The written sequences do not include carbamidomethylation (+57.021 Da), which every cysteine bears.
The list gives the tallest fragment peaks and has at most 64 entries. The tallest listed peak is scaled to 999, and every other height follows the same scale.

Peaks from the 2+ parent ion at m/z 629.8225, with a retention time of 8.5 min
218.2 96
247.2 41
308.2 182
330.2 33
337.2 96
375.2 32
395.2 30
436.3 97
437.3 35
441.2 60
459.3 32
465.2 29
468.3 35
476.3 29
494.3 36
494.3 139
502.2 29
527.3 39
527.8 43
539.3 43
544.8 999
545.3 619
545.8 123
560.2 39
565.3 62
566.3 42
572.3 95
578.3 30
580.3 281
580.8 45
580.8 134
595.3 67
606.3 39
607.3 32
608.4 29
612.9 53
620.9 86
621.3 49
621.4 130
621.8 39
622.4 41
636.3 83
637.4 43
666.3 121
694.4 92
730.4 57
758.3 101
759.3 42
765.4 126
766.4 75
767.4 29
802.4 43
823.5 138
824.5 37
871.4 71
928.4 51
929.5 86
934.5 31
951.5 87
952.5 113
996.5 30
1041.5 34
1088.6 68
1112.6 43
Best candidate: VAHQEAEYLAK
Estimated confidence: very strong, 99%
Modified residues: none
Chemical formula: C56H87N15O18
Error: -3.9 ppm
Intensity explained: 51%
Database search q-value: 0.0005
Taxon: Saccharomyces cerevisiae
Termini: one end was not made by the enzyme
Residues the ladder does not order: none
Peak annotations:
- 218.2: y2
- 494.3: y4
- 694.4: y6
- 823.5: y7
- 951.5: y8
- 1088.6: y9
- 544.8: y9++
- 580.3: y10++
- 308.2: b3
- 436.3: b4
- 565.3: b5
- 636.3: b6
- 765.4: b7
- 928.4: b8
- 1041.5: b9
- 1112.6: b10
- 606.3: y5-NH3
- 934.5: y8-NH3
- 620.9: precursor-H2O++
- 437.3: b4 M+1
- 637.4: b6 M+1
- 766.4: b7 M+1
- 824.5: y7 M+1

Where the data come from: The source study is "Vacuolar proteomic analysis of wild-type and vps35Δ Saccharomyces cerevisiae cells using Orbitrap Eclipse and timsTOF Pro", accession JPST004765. This sample is of Saccharomyces cerevisiae origin. Conditions of this sample: strain: BY4741; material: isolated vacuoles; genotype: vps35 deletion; time: stationary phase. Proteins were subjected to digestion with trypsin. Fragment tolerance: 0.5 m/z.